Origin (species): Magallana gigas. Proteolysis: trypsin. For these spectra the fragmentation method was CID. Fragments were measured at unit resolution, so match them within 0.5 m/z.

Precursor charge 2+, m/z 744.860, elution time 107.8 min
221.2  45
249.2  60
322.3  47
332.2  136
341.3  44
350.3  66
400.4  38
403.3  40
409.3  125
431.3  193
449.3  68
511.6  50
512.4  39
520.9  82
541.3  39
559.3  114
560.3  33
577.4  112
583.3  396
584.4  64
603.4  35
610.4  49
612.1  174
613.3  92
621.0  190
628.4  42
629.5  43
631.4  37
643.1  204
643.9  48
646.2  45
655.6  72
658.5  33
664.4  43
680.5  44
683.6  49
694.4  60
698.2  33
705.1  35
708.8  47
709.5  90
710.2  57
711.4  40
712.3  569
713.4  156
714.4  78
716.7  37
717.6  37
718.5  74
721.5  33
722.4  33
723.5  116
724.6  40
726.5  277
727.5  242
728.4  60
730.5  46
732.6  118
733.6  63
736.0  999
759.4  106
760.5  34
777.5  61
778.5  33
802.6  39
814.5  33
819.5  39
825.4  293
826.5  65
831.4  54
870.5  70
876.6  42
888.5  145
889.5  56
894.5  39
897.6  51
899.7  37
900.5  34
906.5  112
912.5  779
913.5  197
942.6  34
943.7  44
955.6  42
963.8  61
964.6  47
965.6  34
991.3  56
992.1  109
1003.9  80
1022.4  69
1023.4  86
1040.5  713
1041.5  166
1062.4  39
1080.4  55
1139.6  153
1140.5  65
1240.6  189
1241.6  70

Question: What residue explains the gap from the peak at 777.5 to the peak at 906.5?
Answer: For a gap of 129.0, the match is glutamate (E), with residue mass 129.0.

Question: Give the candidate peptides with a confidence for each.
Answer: TFTVQSLEC(pam)SFR (confidence 0.90)

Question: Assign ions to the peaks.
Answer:
  409.3 y3
  583.3 y4
  712.3 y5
  825.4 y6
  912.5 y7
  1040.5 y8
  520.9 y8++
  1139.6 y9
  1240.6 y10
  621.0 y10++
  249.2 b2
  350.3 b3
  449.3 b4
  577.4 b5
  664.4 b6
  777.5 b7
  906.5 b8
  894.5 y7-H2O
  1023.4 y8-NH3
  612.1 y10-H2O++
  332.2 b3-H2O
  431.3 b4-H2O
  559.3 b5-H2O
  759.4 b7-H2O
  888.5 b8-H2O
  1062.4 b9-H2O
  221.2 a2
  736.0 p-H2O++
  584.4 y4 isotope
  713.4 y5 isotope
  778.5 b7 isotope
  826.5 y6 isotope
  913.5 y7 isotope
  1041.5 y8 isotope
  1140.5 y9 isotope
  1241.6 y10 isotope